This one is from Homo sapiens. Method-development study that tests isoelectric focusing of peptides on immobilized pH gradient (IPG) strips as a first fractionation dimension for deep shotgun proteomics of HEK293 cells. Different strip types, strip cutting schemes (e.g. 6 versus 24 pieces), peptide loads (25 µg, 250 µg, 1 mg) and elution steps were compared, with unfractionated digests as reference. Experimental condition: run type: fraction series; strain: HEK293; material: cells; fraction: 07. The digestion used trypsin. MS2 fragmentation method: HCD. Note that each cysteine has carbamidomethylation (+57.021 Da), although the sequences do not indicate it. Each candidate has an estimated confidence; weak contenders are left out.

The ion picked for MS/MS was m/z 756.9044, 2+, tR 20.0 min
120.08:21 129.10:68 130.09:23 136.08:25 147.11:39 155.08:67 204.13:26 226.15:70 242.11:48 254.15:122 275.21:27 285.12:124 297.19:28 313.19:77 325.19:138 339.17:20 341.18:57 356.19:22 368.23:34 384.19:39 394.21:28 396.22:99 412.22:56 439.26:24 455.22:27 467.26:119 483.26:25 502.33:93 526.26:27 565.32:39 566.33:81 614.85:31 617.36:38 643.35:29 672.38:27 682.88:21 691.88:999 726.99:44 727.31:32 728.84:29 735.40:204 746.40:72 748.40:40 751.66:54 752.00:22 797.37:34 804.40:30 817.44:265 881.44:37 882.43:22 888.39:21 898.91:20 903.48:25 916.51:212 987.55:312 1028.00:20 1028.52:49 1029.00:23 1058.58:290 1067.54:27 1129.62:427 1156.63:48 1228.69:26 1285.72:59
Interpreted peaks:
| m/z | ion |
|---|---|
| 691.88 | y15++ |
| 1129.62 | y12 |
| 987.55 | y10 |
| 1058.58 | y11 |
| 817.44 | y8 |
| 916.51 | y9 |
| 325.19 | internal-PGVA |
| 285.12 | b3 |
| 254.15 | internal-PGV |
| 467.26 | internal-PGVAAA |
| 396.22 | internal-PGVAA |
| 502.33 | y5 |
| 313.19 | internal-VAAA |
| 746.40 | y7 |
| 129.10 | y1-H2O |
| 155.08 | internal-PG |
| 1285.72 | y14 |
| 748.40 | precursor-NH3++ |
| 384.19 | b4 |
| 147.11 | y1 |
| 565.32 | y12++ |
| 617.36 | y6 |
| 614.85 | y13++ |
| 643.35 | y14++ |
| 275.21 | y2 |
| 455.22 | b5 |
| 526.26 | b6 |
| 1228.69 | y13 |
| 130.09 | y1-NH3 |
| 356.19 | a4 |
| 682.88 | y15-H2O++ |
Assignment: [Carbamyl]-SPGVAAAVAEDGGLKK (confidence 99%)
Modified residues: carbamylation on the N-terminus
Calculated mass: 1511.7944 Da
Error: -0.1 ppm
Share of listed intensity explained: 75%
Observed mass: 1511.794 Da
Residues whose order the peaks leave open: G12-L14